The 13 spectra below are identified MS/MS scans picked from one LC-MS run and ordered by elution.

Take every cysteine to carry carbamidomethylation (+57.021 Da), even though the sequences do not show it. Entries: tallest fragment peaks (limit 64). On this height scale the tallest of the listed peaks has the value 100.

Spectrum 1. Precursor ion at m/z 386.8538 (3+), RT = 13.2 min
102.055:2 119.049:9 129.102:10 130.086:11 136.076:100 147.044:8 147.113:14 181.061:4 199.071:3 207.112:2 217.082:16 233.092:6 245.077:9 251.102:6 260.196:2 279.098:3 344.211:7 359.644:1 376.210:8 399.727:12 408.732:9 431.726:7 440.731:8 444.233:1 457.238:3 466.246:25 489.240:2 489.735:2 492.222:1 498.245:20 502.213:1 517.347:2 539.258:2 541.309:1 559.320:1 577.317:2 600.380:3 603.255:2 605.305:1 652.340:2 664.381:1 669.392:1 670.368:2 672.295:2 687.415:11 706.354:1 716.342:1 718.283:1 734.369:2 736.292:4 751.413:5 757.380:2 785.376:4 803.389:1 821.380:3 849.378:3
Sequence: YDESM[+15.9949]RTIK
P(correct): 0.99
Monoisotopic mass: 1157.5387 Da
Peak identities:
- 102.055: immonium E
- 129.102: y1-H2O
- 130.086: y1-NH3
- 136.076: immonium Y
- 147.113: y1
- 199.071: int ES-H2O
- 217.082: int ES
- 245.077: int DE
- 251.102: a2
- 260.196: y2
- 279.098: b2
- 344.211: y6-CH4SO^2
- 376.210: y6^2
- 408.732: y7-CH4SO^2
- 431.726: y7-H2O^2
- 440.731: y7^2
- 466.246: y8-CH4SO^2
- 489.240: y8-H2O^2
- 489.735: y8-NH3^2
- 492.222: int SM[+15.9949]RT
- 498.245: y8^2
- 517.347: y4
- 600.380: y5-CH4SO
- 664.381: y5
- 687.415: y6-CH4SO
- 751.413: y6

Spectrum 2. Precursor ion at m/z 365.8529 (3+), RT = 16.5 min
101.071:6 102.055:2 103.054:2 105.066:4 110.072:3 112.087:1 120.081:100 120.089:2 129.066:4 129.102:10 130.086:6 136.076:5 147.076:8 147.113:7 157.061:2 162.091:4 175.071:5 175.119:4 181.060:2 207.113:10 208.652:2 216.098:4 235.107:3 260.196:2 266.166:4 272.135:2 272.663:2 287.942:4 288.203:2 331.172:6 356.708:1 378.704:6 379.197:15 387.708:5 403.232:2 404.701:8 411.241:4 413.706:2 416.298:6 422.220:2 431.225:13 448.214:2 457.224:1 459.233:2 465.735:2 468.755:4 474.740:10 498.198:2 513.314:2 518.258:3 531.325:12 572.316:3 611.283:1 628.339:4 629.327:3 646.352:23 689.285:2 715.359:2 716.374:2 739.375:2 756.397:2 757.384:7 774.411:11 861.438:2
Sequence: FSSQDDRLK
P(correct): 0.99
Monoisotopic mass: 1094.5356 Da
Peak identities:
- 101.071: immonium Q
- 112.087: immonium R-NH3
- 120.081: immonium F
- 129.102: y1-H2O
- 130.086: y1-NH3
- 147.076: int SS-CO
- 147.113: y1
- 157.061: int SS-H2O
- 175.071: int SS
- 207.113: a2
- 208.652: y3^2
- 216.098: int SQ
- 235.107: b2
- 260.196: y2
- 266.166: y4^2
- 272.135: int DR
- 378.704: y6-H2O^2
- 379.197: y6-NH3^2
- 387.708: y6^2
- 416.298: y3
- 422.220: y7-H2O^2
- 431.225: y7^2
- 465.735: y8-H2O^2
- 474.740: y8^2
- 513.314: y4-H2O
- 531.325: y4
- 628.339: y5-H2O
- 629.327: y5-NH3
- 646.352: y5
- 756.397: y6-H2O
- 757.384: y6-NH3
- 774.411: y6
- 861.438: y7

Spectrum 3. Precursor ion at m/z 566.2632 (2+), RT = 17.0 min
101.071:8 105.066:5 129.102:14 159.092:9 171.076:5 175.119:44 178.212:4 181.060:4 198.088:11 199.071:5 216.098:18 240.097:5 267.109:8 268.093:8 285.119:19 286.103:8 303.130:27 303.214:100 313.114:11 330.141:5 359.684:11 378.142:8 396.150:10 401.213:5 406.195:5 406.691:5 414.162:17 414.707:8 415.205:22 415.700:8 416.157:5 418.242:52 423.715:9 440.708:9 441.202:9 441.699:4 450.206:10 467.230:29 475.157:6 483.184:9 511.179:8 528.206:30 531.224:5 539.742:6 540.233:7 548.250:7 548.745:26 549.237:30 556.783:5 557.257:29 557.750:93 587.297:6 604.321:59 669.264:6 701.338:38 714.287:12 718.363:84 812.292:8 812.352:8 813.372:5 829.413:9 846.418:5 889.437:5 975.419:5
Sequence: [-17.0265]-QSSQNWDKR
P(correct): 0.99
Monoisotopic mass: 1130.5105 Da
Peak identities:
- 101.071: immonium Q
- 159.092: immonium W
- 171.076: a2
- 175.119: y1
- 181.060: b2-H2O
- 198.088: int SQ-H2O
- 199.071: b2
- 216.098: int SQ
- 268.093: b3-H2O
- 285.119: int SSQ-H2O
- 286.103: b3
- 303.130: int SSQ
- 303.214: y2
- 330.141: int SQN
- 359.684: y5^2
- 396.150: b4-H2O
- 401.213: y3-NH3
- 414.162: b4
- 414.707: y6-H2O^2
- 415.205: y6-NH3^2
- 415.700: y6-NH3^2 M+1
- 416.157: int NWD
- 418.242: y3
- 423.715: y6^2
- 467.230: y7^2
- 511.179: b5-NH3
- 528.206: b5
- 557.257: parent-H2O^2
- 557.750: parent-NH3^2
- 587.297: y4-NH3
- 604.321: y4
- 701.338: y5-NH3
- 714.287: b6
- 718.363: y5
- 812.292: b7-NH3
- 846.418: y6

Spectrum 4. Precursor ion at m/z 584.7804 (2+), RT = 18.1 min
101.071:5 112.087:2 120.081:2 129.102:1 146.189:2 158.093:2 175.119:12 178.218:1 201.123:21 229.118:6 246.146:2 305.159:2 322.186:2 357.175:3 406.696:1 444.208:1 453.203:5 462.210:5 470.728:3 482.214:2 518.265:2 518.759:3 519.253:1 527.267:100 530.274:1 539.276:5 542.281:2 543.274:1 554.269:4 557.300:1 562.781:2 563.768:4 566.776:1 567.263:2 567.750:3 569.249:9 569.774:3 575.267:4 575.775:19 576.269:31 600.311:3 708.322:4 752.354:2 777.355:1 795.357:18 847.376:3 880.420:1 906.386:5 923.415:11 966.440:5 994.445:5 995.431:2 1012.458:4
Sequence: DLQSRSCFR
P(correct): 0.99
Monoisotopic mass: 1167.5455 Da
Peak identities:
- 101.071: immonium Q
- 112.087: immonium R-NH3
- 120.081: immonium F
- 158.093: y1-NH3
- 175.119: y1
- 201.123: a2
- 229.118: b2
- 305.159: y2-NH3
- 322.186: y2
- 357.175: b3
- 406.696: y6^2
- 444.208: b4
- 462.210: y7-NH3^2
- 470.728: y7^2
- 482.214: y3
- 518.265: y8-H2O^2
- 518.759: y8-NH3^2
- 519.253: y8-NH3^2 M+1
- 527.267: y8^2
- 569.249: y4
- 575.775: parent-H2O^2
- 576.269: parent-NH3^2
- 600.311: b5
- 708.322: y5-NH3
- 795.357: y6-NH3
- 847.376: b7
- 923.415: y7-NH3
- 966.440: a8
- 994.445: b8

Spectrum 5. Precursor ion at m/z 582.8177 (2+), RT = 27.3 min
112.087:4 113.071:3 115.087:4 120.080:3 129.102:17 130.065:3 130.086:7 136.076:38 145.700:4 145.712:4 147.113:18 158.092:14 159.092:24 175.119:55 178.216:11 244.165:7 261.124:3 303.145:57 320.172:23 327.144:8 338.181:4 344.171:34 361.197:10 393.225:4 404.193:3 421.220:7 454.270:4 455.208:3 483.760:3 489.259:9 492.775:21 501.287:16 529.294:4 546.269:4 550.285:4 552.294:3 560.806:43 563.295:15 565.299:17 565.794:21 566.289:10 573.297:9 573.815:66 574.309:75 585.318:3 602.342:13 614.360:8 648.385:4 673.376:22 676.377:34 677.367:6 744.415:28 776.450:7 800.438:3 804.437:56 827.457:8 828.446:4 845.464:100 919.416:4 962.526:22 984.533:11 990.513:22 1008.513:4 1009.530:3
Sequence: YRTAALQWR
P(correct): 0.99
Monoisotopic mass: 1163.6200 Da
Peak identities:
- 112.087: immonium R-NH3
- 136.076: immonium Y
- 158.092: y1-NH3
- 159.092: immonium W
- 175.119: y1
- 303.145: b2-NH3
- 320.172: b2
- 344.171: y2-NH3
- 361.197: y2
- 393.225: a3
- 404.193: b3-NH3
- 421.220: b3
- 489.259: y3
- 492.775: y8-NH3^2
- 501.287: y8^2
- 546.269: b5-NH3
- 563.295: b5
- 573.815: parent-H2O^2
- 574.309: parent-NH3^2
- 585.318: y4-NH3
- 602.342: y4
- 648.385: a6
- 673.376: y5
- 676.377: b6
- 744.415: y6
- 776.450: a7
- 804.437: b7
- 827.457: y7-H2O
- 828.446: y7-NH3
- 845.464: y7
- 962.526: a8
- 984.533: y8-NH3
- 990.513: b8

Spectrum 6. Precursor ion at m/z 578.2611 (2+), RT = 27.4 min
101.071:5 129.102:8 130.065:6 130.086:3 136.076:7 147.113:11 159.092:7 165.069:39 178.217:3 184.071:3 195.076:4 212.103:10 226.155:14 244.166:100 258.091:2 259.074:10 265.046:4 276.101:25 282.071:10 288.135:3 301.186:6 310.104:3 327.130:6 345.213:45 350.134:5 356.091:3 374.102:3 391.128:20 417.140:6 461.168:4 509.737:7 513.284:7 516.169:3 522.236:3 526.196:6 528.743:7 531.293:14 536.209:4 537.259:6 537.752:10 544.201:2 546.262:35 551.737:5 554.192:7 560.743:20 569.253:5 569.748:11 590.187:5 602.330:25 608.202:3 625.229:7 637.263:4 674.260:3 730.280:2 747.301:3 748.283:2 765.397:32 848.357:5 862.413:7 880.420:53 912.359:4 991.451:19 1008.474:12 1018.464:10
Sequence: M[+15.9949]QDYAWTPK
P(correct): 0.99
Monoisotopic mass: 1154.5066 Da
Peak identities:
- 101.071: immonium Q
- 129.102: y1-H2O
- 130.086: y1-NH3
- 136.076: immonium Y
- 147.113: y1
- 159.092: immonium W
- 212.103: b2-CH4SO
- 226.155: y2-H2O
- 244.166: y2
- 258.091: b2-H2O
- 259.074: b2-NH3
- 276.101: b2
- 288.135: int WT
- 327.130: b3-CH4SO
- 345.213: y3
- 350.134: int DYA
- 374.102: b3-NH3
- 391.128: b3
- 513.284: y4-H2O
- 522.236: int YAWT
- 526.196: a4
- 531.293: y4
- 536.209: int DYAW
- 546.262: parent-CH4SO^2
- 554.192: b4
- 569.253: parent-H2O^2
- 569.748: parent-NH3^2
- 602.330: y5
- 608.202: b5-NH3
- 625.229: b5
- 747.301: b6-CH4SO
- 765.397: y6
- 848.357: b7-CH4SO
- 862.413: y7-H2O
- 880.420: y7
- 912.359: b7
- 991.451: y8-NH3
- 1008.474: y8

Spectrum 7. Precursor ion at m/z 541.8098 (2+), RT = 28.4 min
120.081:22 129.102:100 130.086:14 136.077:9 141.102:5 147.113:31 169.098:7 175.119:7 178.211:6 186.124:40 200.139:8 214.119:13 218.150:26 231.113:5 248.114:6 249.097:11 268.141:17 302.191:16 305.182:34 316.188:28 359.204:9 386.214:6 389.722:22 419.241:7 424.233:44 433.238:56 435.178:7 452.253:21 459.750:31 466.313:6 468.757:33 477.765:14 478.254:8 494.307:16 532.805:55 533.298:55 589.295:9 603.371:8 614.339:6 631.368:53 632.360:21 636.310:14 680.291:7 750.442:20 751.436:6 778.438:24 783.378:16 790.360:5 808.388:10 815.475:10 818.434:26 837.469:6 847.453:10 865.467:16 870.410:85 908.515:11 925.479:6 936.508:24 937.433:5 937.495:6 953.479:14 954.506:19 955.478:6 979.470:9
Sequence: [-17.0265]-QRLIHFSAK
P(correct): 0.99
Monoisotopic mass: 1081.6033 Da
Peak identities:
- 120.081: immonium F
- 129.102: y1-H2O
- 130.086: y1-NH3
- 147.113: y1
- 200.139: y2-H2O
- 218.150: y2
- 268.141: b2
- 305.182: y3
- 316.188: b5^2
- 389.722: b6^2
- 424.233: b7-H2O^2
- 433.238: b7^2
- 452.253: y4
- 459.750: b8-H2O^2
- 466.313: a4
- 468.757: b8^2
- 494.307: b4
- 532.805: parent-H2O^2
- 533.298: parent-NH3^2
- 603.371: a5
- 614.339: b5-NH3
- 631.368: b5
- 632.360: b5 M+1
- 750.442: a6
- 751.436: a6 M+1
- 778.438: b6
- 815.475: y7
- 837.469: a7
- 847.453: b7-H2O
- 865.467: b7
- 908.515: a8
- 936.508: b8

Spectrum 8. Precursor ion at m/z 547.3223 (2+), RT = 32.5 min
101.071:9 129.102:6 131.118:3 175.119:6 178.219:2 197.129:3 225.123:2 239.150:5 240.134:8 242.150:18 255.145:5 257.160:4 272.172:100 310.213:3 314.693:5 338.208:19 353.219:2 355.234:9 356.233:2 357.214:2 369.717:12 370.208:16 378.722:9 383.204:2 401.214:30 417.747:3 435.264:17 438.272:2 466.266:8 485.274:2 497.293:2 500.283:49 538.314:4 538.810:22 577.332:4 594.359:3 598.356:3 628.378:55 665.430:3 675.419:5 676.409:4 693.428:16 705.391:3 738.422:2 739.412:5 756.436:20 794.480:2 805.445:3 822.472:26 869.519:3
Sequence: [-17.0265]-QILQKVEPR
P(correct): 0.99
Monoisotopic mass: 1092.6291 Da
Peak identities:
- 101.071: immonium Q
- 175.119: y1
- 197.129: a2
- 225.123: b2
- 242.150: int LQ
- 255.145: y2-NH3
- 257.160: int QK
- 272.172: y2
- 310.213: a3
- 314.693: y5^2
- 338.208: b3
- 355.234: int ILQ
- 356.233: int QKV
- 357.214: int KVE
- 369.717: y6-H2O^2
- 370.208: y6-NH3^2
- 378.722: y6^2
- 383.204: y3-H2O
- 401.214: y3
- 435.264: y7^2
- 438.272: a4
- 466.266: b4
- 485.274: int QKVE
- 500.283: y4
- 538.314: parent-H2O^2
- 538.810: parent-NH3^2
- 577.332: b5-NH3
- 594.359: b5
- 628.378: y5
- 665.430: a6
- 675.419: b6-H2O
- 676.409: b6-NH3
- 693.428: b6
- 738.422: y6-H2O
- 739.412: y6-NH3
- 756.436: y6
- 794.480: a7
- 805.445: b7-NH3
- 822.472: b7
- 869.519: y7

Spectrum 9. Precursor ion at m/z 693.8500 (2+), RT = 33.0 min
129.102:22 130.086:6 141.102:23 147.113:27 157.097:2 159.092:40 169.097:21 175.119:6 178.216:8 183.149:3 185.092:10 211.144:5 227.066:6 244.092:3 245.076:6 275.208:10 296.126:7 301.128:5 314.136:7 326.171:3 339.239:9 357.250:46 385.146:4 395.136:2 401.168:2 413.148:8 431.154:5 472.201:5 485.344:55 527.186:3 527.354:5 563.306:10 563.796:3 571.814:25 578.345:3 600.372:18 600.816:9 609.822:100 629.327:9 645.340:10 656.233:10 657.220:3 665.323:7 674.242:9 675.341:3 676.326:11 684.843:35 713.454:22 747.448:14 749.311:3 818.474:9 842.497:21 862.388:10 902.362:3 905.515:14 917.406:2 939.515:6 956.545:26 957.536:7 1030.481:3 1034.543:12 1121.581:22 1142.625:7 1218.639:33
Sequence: EDWNEIDPIKK
P(correct): 0.99
Monoisotopic mass: 1385.6827 Da
Peak identities:
- 129.102: y1-H2O
- 130.086: y1-NH3
- 147.113: y1
- 159.092: immonium W
- 183.149: int PI-CO
- 211.144: int PI
- 227.066: b2-H2O
- 244.092: int NE
- 245.076: b2
- 275.208: y2
- 301.128: int WN
- 326.171: int IDP
- 339.239: int PIK
- 413.148: b3-H2O
- 431.154: b3
- 472.201: int NEID
- 485.344: y4
- 527.186: b4-H2O
- 563.306: y9-NH3^2
- 571.814: y9^2
- 600.372: y5
- 629.327: y10^2
- 656.233: b5-H2O
- 657.220: b5-NH3
- 674.242: b5
- 684.843: parent-H2O^2
- 713.454: y6
- 842.497: y7
- 939.515: y8-NH3
- 956.545: y8
- 957.536: y8 M+1
- 1142.625: y9

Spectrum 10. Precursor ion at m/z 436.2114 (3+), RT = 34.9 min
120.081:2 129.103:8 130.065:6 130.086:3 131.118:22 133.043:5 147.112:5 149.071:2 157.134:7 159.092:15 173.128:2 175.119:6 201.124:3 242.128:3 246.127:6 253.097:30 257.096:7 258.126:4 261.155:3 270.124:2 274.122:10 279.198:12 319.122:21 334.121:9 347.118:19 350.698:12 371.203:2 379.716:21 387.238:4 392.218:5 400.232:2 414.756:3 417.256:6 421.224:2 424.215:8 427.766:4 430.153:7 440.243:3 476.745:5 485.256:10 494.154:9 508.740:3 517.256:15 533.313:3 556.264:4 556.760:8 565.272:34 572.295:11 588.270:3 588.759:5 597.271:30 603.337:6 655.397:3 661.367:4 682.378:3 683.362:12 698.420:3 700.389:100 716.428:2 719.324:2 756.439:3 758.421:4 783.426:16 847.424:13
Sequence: LCWM[+15.9949]PWRNK
P(correct): 0.99
Monoisotopic mass: 1305.6111 Da
Peak identities:
- 129.103: y1-H2O
- 130.086: y1-NH3
- 133.043: immonium C(cam)
- 147.112: y1
- 159.092: immonium W
- 246.127: a2
- 261.155: y2
- 274.122: b2
- 319.122: int CW-CO
- 334.121: int WM[+15.9949]
- 347.118: int CW
- 350.698: y5^2
- 392.218: y6-CH4SO^2
- 400.232: y3-NH3
- 417.256: y3
- 424.215: y6^2
- 440.243: int PWR
- 485.256: y7-CH4SO^2
- 494.154: int CWM[+15.9949]
- 508.740: y7-NH3^2
- 517.256: y7^2
- 565.272: y8-CH4SO^2
- 588.759: y8-NH3^2
- 597.271: y8^2
- 603.337: y4
- 683.362: y5-NH3
- 700.389: y5
- 783.426: y6-CH4SO
- 847.424: y6

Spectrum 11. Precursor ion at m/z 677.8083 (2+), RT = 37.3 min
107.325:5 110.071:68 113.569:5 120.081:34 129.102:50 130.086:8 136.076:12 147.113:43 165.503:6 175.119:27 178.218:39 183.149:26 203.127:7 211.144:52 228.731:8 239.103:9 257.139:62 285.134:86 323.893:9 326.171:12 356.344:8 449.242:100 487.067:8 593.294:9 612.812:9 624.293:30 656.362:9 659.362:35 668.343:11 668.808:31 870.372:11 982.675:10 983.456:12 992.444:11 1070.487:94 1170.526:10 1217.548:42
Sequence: HFSIMDFNSEK
P(correct): 0.99
Monoisotopic mass: 1353.6023 Da
Peak identities:
- 110.071: immonium H
- 120.081: immonium F
- 129.102: y1-H2O
- 130.086: y1-NH3
- 147.113: y1
- 257.139: a2
- 285.134: b2
- 624.293: y5
- 668.808: parent-H2O^2
- 870.372: y7
- 983.456: y8
- 992.444: b8
- 1070.487: y9
- 1217.548: y10

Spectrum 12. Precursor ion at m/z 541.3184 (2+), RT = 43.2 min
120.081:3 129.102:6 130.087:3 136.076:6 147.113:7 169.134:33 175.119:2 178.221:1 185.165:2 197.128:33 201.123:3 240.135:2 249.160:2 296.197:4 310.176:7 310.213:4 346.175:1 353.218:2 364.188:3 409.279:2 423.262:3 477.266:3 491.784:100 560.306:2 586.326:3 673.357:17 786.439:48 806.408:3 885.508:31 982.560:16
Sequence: VPVLSYLYK
P(correct): 0.99
Monoisotopic mass: 1080.6219 Da
Peak identities:
- 129.102: y1-H2O
- 130.087: y1-NH3
- 136.076: immonium Y
- 147.113: y1
- 169.134: a2
- 197.128: b2
- 201.123: int LS
- 296.197: b3
- 310.176: y2
- 310.213: int PVL
- 346.175: int LSY-H2O
- 364.188: int LSY
- 409.279: b4
- 423.262: y3
- 477.266: int LSYL
- 491.784: y8^2
- 560.306: int PVLSY
- 586.326: y4
- 673.357: y5
- 786.439: y6
- 885.508: y7
- 982.560: y8

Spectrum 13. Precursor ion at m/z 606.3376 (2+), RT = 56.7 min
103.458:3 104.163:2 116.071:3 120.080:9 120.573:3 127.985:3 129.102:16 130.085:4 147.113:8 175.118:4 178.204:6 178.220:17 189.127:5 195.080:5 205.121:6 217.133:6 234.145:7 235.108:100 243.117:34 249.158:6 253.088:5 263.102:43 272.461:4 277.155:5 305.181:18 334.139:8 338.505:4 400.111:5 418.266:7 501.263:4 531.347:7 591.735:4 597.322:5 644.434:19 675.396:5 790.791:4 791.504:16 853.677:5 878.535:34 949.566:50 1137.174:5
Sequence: DFASFLLIASK
P(correct): 0.99
Monoisotopic mass: 1210.6598 Da
Peak identities:
- 120.080: immonium F
- 129.102: y1-H2O
- 130.085: y1-NH3
- 147.113: y1
- 234.145: y2
- 235.108: a2
- 263.102: b2
- 305.181: y3
- 334.139: b3
- 418.266: y4
- 531.347: y5
- 644.434: y6
- 791.504: y7
- 878.535: y8
- 949.566: y9

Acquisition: Sample conditions: run type: standard; material: synthetic tryptic peptide pool. Instrument: Orbitrap Fusion ETD; fragmentation: HCD. These are synthetic peptides, not a digest.